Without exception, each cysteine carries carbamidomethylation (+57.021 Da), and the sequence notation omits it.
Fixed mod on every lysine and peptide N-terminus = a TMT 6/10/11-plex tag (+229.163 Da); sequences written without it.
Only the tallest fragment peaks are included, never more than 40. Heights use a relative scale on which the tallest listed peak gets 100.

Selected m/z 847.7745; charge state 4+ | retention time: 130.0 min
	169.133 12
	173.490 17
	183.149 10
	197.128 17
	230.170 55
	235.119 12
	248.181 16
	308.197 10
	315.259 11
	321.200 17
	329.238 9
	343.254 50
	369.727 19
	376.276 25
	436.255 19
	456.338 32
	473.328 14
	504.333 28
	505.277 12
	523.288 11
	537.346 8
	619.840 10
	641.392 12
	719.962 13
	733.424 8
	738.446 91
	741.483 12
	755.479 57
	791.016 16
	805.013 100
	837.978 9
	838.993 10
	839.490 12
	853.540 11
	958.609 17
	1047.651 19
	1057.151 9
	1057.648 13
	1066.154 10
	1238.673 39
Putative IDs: {"SKRPIPISTAVPPIQSPLPVIPHQK": "90%"}
Modifications: only the fixed ones; Molecular formula: C149[13C]12H270N37[15N]3O38; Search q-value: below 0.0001; Observed mass: 3387.069 Da
Identified fragments:
169.133,internal VP-CO
197.128,internal VP
230.170,intact tag
235.119,internal PH
308.197,internal PIP
321.200,y3²⁺
369.727,y4²⁺
376.276,y1
436.255,internal PPIQ
504.333,y2
523.288,internal PPIQS
641.392,y3
719.962,b9²⁺
738.446,y4
755.479,b10²⁺
805.013,b11²⁺
853.540,b12²⁺
958.609,b14²⁺
1047.651,y7
1057.151,b16-H2O²⁺
1057.648,b16-NH3²⁺
1066.154,b16²⁺

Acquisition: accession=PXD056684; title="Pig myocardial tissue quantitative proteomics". Sample species: Sus scrofa domesticus. Experimental condition: strain: Large White; material: myocardial tissue. The peptides come from proteins digested with trypsin. The instrument in this experiment was Orbitrap Fusion; ions were fragmented by HCD.